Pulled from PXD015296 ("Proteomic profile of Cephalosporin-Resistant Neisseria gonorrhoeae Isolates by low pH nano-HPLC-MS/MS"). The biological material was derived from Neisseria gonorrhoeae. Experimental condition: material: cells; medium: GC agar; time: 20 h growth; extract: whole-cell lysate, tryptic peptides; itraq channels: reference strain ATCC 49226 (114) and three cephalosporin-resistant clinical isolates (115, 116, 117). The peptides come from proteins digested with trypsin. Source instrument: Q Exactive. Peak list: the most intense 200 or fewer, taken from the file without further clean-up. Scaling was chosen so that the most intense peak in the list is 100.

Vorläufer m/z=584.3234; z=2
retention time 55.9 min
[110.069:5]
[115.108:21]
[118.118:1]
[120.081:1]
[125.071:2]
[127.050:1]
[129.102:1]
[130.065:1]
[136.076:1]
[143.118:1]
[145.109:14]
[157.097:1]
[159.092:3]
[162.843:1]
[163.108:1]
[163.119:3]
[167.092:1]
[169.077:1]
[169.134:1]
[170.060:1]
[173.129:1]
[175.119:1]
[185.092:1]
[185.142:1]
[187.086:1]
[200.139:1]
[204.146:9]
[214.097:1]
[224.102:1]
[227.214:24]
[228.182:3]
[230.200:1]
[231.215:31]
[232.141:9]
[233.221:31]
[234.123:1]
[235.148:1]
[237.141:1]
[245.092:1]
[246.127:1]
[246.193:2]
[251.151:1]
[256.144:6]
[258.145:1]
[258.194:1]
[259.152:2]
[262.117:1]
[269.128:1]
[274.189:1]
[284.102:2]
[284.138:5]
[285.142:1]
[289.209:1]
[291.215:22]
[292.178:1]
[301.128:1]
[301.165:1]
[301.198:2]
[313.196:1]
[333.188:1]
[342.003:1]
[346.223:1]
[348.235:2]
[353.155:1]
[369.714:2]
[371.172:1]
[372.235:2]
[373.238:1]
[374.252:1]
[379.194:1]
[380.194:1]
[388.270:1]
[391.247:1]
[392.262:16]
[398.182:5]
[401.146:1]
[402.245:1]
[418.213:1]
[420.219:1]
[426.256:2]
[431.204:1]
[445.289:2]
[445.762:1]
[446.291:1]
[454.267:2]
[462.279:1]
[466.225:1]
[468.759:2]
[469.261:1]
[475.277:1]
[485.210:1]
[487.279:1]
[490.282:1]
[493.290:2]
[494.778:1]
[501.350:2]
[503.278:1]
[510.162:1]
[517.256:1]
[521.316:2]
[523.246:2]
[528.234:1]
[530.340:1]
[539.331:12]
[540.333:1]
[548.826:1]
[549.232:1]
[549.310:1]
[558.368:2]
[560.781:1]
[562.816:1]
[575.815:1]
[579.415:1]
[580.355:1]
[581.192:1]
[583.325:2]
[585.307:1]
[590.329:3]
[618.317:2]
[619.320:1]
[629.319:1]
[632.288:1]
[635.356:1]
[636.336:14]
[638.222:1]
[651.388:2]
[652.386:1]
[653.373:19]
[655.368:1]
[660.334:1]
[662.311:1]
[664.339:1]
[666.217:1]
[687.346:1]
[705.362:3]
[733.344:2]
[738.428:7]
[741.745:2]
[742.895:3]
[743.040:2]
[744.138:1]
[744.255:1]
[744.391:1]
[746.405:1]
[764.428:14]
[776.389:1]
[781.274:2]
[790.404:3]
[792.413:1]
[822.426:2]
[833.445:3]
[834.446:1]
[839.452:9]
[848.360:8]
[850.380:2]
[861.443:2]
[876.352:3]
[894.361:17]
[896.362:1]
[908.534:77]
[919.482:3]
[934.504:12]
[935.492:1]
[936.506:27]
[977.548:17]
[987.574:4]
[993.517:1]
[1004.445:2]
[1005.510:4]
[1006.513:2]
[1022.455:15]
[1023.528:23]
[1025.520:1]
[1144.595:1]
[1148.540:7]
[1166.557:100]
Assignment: (itraq4)-SPWNFTK(itraq4)
Est. probability: 0.99
Alternatives: n/a
Modified residues: an iTRAQ 4-plex tag on the N-terminus and an iTRAQ 4-plex tag on K7
Formula: C50[13C]6H82N12[15N]2O13
Backbone bonds with an ion: 6 of 6
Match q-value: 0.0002
Observed mass: 1166.632 Da
Labelled peaks:
ion	m/z
y1 +K(itraq4)	291.215
y2 +T	392.262
y3 +F	539.331
y4 +N	653.373
y5 +W	839.452
y6 +P	936.506
y6^2	468.759
b1 +(itraq4)-S	232.141
b4 +PWN	629.319
b5 +F	776.389
y1-NH3	274.189
y2-H2O	374.252
y3-H2O	521.316
y5-NH3	822.426
y6-NH3	919.482
a1	204.146
a2	301.198
a3	487.279
prec-NH3^2	575.815
int(PWN)	398.182
imm F	120.081
imm W	159.092
whole tag	145.109
tag reporter	115.108
y6^2+i	469.261
y3+i	540.333